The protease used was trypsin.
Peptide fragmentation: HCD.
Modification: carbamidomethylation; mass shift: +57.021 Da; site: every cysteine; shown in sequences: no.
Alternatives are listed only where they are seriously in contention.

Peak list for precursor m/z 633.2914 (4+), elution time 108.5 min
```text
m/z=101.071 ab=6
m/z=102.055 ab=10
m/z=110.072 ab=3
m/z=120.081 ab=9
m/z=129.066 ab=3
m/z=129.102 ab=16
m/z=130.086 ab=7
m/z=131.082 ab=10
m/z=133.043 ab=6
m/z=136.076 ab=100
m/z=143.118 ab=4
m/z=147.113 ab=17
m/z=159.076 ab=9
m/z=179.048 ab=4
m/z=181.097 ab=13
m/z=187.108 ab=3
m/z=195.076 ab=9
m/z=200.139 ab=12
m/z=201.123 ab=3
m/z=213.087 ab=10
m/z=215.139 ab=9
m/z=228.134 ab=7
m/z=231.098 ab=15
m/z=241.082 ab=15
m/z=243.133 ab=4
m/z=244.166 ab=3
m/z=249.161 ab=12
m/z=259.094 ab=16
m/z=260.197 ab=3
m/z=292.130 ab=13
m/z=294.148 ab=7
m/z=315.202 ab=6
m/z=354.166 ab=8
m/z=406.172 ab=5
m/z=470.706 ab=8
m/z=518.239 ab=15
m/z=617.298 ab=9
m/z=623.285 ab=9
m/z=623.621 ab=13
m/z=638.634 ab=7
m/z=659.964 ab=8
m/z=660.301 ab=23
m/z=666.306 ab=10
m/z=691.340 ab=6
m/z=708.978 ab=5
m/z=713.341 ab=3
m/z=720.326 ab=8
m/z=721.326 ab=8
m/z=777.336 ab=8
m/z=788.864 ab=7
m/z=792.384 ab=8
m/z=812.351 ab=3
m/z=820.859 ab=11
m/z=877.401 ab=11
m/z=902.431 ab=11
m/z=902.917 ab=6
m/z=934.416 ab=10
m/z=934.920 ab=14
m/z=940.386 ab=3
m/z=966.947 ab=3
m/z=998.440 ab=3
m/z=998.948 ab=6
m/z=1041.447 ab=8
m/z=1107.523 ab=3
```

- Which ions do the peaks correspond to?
  147.113 y1 +K
294.148 y2 +M(+15.99)
518.239 y4 +SH
617.298 y5 +V
940.386 y7 +YC
470.706 y7^2
820.859 y13^2
934.416 y15^2 +NL
623.285 y15^3
998.440 y16^2 +Q
720.326 y17^3 +Y
259.094 b2 +EE
777.336 b6
877.401 b14^2
129.102 y1-H2O
130.086 y1-NH3
713.341 y6-CH4SO
788.864 y13-CH4SO^2
812.351 y13-NH3^2
241.082 b2-H2O
354.166 b3-H2O
1041.447 b17-H2O^2
102.055 a1
231.098 a2
187.108 internal VS
200.139 internal NL-CO
215.139 internal LT
228.134 internal NL
243.133 internal EL
292.130 internal YQ
406.172 internal YQN
101.071 imm(Q)
110.072 imm(H)
133.043 imm(C(cam))
136.076 imm(Y)
623.621 y15^3 iso1
934.920 y15^2 iso1
998.948 y16^2 iso1

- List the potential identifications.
  * EELYQNLTREQADYCVSHM(+15.99)K, 99%

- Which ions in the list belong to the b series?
  b2, b6 and b14.